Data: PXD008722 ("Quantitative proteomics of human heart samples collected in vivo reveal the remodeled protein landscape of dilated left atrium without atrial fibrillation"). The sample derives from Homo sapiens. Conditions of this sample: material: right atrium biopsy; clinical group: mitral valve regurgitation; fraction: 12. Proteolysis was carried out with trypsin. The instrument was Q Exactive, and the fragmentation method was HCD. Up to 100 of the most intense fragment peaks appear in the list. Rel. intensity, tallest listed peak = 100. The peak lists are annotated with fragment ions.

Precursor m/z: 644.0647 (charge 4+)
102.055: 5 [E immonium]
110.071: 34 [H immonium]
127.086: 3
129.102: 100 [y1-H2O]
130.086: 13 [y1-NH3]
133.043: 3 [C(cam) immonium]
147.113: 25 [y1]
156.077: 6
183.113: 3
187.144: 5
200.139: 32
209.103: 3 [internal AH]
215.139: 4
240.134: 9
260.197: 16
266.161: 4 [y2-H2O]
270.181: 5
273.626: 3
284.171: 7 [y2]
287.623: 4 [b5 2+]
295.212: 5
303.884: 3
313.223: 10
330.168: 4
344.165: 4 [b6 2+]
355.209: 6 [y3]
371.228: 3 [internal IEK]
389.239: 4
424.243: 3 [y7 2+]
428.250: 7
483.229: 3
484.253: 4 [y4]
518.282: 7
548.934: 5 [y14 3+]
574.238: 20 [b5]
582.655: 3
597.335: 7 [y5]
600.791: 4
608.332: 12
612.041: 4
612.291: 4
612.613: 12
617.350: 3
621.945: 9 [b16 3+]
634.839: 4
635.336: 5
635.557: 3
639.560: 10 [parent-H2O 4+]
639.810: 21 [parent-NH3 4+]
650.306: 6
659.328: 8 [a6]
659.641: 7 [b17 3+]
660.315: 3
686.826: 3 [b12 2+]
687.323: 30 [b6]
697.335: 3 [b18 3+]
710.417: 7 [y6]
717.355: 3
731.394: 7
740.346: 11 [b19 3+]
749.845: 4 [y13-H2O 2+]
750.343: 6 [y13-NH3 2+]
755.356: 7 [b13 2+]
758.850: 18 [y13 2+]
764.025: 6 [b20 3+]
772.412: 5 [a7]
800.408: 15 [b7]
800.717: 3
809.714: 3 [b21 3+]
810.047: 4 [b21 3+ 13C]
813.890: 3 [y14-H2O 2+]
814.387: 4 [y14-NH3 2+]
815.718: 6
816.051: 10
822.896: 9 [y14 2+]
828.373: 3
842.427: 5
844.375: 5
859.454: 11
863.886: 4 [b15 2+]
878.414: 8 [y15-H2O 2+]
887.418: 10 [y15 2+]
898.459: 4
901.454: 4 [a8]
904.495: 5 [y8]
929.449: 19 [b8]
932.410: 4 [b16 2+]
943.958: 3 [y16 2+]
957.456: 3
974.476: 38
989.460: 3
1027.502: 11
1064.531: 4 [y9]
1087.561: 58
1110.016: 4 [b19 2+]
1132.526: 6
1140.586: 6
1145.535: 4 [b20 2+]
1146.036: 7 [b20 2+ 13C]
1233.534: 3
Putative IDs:
- ARDAC(+57.02)IIEKGEEHC(+57.02)GHLIEAHK, very high, 99%
Calculated mass: 2572.2275 Da
Error: +0.9 ppm
Bonds covered: 15 of 21
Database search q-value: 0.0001
Source protein: Cytochrome c oxidase copper chaperone (COX17, Q14061)
Position in protein: 32-53
Organism: Homo sapiens
Measured neutral mass: 2572.230 Da
Residues whose order the peaks leave open: A1-C5, G10-E12
Looks chimeric with: AKIDQNVEELK, charge 2, m/z 643.85; its peaks: b2 200.139, y2 260.197, b3 313.223, y3 389.239, b4 428.250, y4 518.282, y5 617.350, y6 731.394, y7 859.454, b8 898.459, y8 974.476, b9 1027.502, y9 1087.561, b10 1140.586